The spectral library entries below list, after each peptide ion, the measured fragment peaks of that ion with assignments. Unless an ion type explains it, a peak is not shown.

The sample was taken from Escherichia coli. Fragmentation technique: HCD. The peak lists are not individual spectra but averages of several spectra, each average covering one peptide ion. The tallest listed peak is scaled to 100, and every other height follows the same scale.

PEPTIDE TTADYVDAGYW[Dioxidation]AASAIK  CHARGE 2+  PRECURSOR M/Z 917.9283
<129.102, 22>(y1-H2O) <130.086, 39>(y1-NH3) <136.076, 51>(Imm-Y) <147.112, 22>(y1)
<173.092, 14>(int TA) <175.107, 40>(a2) <185.092, 86>(b2-H2O) <203.102, 65>(b2)
<256.129, 38>(b3-H2O) <270.107, 18>(int TAD-H2O) <279.096, 20>(int DY) <288.118, 26>(int TAD)
<350.134, 24>(int ADY) <371.155, 23>(b4-H2O) <389.167, 47>(b4) <418.265, 43>(y4)
<489.303, 24>(y5) <534.216, 32>(b5-H2O) <552.227, 22>(b5) <778.412, 19>(y7)
<998.489, 58>(y9) <1069.529, 49>(y10) <1184.556, 100>(y11) <1283.622, 44>(y12)
<1446.679, 21>(y13)
How sure: 99%

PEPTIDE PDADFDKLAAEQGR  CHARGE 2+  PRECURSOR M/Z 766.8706
<101.071, 20>(Imm-Q) <102.055, 18>(Imm-E) <120.081, 100>(Imm-F) <175.119, 35>(y1)
<213.087, 15>(b2) <399.148, 14>(b4) <542.273, 12>(y5-H2O) <560.277, 14>(y5)
<631.315, 26>(y6) <660.830, 13>(y12++) <744.400, 19>(y7) <987.526, 12>(y9)
How sure: 99%

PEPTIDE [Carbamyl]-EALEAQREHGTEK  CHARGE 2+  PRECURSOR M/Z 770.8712
<129.102, 14>(y1-H2O) <130.086, 7>(y1-NH3) <147.113, 12>(y1) <173.056, 36>(b1)
<201.087, 6>(int EA) <244.093, 78>(b2) <258.144, 11>(y2-H2O) <276.155, 11>(y2)
<314.171, 8>(int ALE) <329.182, 7>(a3) <377.202, 12>(y3) <416.213, 12>(y4-H2O)
<434.224, 34>(y4) <486.218, 8>(b4) <553.273, 6>(y5-H2O) <571.284, 18>(y5)
<582.771, 10>(b10++) <592.785, 8>(y10++) <633.295, 10>(b11++) <649.327, 19>(y11++)
<684.844, 37>(y12++) <688.810, 6>(b12-H2O++) <689.304, 12>(b12-NH3++) <697.818, 34>(b12++)
<700.323, 6>(y6) <761.866, 34>(prec-H2O++) <762.358, 100>(prec-NH3++) <841.414, 8>(b7)
<856.424, 10>(y7) <942.462, 6>(a8) <970.458, 18>(b8) <984.490, 15>(y8)
<1037.512, 7>(y9-H2O) <1055.519, 29>(y9) <1079.515, 7>(a9) <1090.496, 7>(b9-NH3)
<1107.514, 23>(b9) <1164.535, 6>(b10) <1166.557, 8>(y10-H2O) <1184.564, 37>(y10)
<1297.647, 6>(y11)
How sure: 99%

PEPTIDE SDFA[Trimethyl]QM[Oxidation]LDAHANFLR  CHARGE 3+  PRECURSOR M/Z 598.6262
<175.071, 54>(a2) <175.119, 53>(y1) <203.066, 68>(b2) <350.134, 53>(b3)
<379.208, 32>(y6++) <414.727, 37>(y7++) <435.272, 16>(y3) <528.783, 25>(y9++)
<549.315, 50>(y4) <620.352, 100>(y5) <757.411, 35>(y6) <828.447, 98>(y7)
<943.473, 36>(y8) <1056.557, 58>(y9)
How sure: 99%

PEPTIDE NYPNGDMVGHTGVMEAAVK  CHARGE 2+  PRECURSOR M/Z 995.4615
<147.113, 13>(y1) <246.182, 12>(y2) <317.219, 7>(y3) <388.256, 9>(y4)
<517.296, 3>(y5) <648.336, 7>(y6) <665.343, 6>(y13++) <751.362, 20>(y15++)
<804.435, 9>(y8) <848.389, 13>(y17-NH3++) <905.476, 12>(y9) <1024.523, 73>(y10-H2O)
<1025.506, 100>(y10-NH3) <1042.535, 8>(y10) <1099.558, 31>(y11) <1198.629, 8>(y12)
<1329.664, 7>(y13) <1444.683, 4>(y14) <1501.710, 6>(y15) <1695.787, 6>(y17-NH3)
How sure: 99%

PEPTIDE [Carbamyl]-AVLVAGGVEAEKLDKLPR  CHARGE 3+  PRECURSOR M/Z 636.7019
<102.055, 8>(Imm-E) <115.051, 13>(b1) <129.102, 17>(int GV-CO) <143.118, 7>(int VA-CO)
<157.098, 9>(int GV) <171.113, 7>(int VA) <175.120, 14>(y1) <185.165, 23>(int VL-CO)
<186.124, 15>(a2) <201.124, 4>(int VE-CO) <213.160, 18>(int VL) <214.119, 100>(b2)
<228.135, 6>(int VAG) <229.119, 4>(int VE) <272.173, 14>(y2) <284.198, 6>(int LVA)
<285.156, 8>(int VAGG) <299.208, 7>(a3) <327.203, 60>(b3) <385.257, 6>(y3)
<426.272, 15>(b4) <513.352, 26>(y4) <535.323, 6>(y9++) <599.844, 10>(y10++)
<628.380, 10>(y5) <649.377, 4>(y11++) <677.888, 11>(y12++) <706.400, 51>(y13++)
<741.465, 13>(y6) <741.918, 92>(y14++) <791.453, 53>(y15++) <847.995, 25>(y16++)
<869.559, 14>(y7) <998.602, 12>(y8) <1069.642, 15>(y9) <1198.681, 17>(y10)
How sure: 99%